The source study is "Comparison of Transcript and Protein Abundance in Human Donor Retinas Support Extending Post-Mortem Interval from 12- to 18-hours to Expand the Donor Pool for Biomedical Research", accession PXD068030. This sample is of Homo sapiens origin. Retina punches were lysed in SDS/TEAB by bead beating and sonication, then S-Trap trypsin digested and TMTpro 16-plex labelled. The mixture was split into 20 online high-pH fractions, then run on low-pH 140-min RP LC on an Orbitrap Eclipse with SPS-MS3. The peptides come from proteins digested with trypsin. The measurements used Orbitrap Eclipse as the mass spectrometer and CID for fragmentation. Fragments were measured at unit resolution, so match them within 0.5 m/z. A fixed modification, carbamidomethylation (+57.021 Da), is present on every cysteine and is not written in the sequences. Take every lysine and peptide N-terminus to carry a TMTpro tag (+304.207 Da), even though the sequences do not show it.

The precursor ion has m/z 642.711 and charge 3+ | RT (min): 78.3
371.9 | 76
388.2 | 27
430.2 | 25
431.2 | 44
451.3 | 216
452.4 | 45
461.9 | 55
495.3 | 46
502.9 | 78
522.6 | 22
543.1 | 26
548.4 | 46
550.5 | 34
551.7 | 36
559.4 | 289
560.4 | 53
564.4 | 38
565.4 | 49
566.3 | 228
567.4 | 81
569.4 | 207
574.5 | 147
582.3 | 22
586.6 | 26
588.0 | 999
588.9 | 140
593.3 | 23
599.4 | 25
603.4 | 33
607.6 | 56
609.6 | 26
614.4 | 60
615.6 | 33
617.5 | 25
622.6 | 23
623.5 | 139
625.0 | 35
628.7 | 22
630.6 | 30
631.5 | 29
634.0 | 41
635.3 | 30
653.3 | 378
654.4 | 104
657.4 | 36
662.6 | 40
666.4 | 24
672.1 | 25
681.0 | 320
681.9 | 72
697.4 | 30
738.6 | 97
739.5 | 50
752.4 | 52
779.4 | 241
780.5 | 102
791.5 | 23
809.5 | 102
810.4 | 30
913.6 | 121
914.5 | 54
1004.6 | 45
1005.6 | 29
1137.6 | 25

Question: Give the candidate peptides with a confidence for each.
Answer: FVDIPQLGVSDK, 99%

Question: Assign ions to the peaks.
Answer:
y1	451.3
y2	566.3
y3	653.3
y4	752.4
y5	809.5
y6 2+	461.9
y8 2+	574.5
b3	666.4
b4	779.4
b6	1004.6
b7 2+	559.4
b8 2+	588.0
b10 2+	681.0
b11 2+	738.6
y2-H2O	548.4
y3-H2O	635.3
y5-H2O	791.5
y2 M+1	567.4
y3 M+1	654.4
b4 M+1	780.5
y5 M+1	810.4
b6 M+1	1005.6

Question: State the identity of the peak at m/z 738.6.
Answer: For m/z 738.6, the assignment is b11 2+: the first 11 residues (FVDIPQLGVSD), charge 2+.

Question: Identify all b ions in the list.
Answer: b3, b4, b6, b7, b8, b10 and b11.